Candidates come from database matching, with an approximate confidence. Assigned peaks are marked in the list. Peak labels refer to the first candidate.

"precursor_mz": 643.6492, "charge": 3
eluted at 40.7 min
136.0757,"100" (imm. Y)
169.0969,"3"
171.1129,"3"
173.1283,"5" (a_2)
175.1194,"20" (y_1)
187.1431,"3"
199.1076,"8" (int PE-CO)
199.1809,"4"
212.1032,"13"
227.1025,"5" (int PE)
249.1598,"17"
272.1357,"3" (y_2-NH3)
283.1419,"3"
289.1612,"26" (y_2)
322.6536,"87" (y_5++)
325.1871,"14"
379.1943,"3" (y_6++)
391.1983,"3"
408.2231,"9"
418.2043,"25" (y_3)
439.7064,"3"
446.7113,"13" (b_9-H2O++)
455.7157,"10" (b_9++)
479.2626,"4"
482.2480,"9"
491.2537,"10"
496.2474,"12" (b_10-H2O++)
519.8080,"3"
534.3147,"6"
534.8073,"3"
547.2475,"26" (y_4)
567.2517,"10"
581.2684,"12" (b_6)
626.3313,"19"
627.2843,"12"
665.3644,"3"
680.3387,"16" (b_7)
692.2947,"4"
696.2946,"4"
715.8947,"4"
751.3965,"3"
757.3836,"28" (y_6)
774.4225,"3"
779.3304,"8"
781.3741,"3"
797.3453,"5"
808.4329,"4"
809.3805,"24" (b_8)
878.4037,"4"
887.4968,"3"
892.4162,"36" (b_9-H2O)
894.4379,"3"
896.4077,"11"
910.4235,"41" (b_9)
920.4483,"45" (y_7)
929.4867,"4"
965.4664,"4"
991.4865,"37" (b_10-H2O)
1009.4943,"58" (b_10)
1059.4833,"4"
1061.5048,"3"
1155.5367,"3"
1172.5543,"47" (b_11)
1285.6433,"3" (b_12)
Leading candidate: ISGGHEVETVYIPEENR, 0.99
Mods: none
Chemical formula: C83H129N23O30
Calculated mass: 1927.9276 Da
Share of listed intensity explained: 75%
Backbone bonds with an ion: 11 of 16
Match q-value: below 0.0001
Protein match: Dual-specificity RNA methyltransferase RlmN (rlmN, A1B4Z8)
Observed mass: 1927.926 Da

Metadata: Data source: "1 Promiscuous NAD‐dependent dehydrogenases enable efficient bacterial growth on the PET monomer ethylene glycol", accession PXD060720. The sample was obtained from Paracoccus denitrificans SD1. Digested with trypsin. Run on Orbitrap Exploris 480, fragmented with HCD.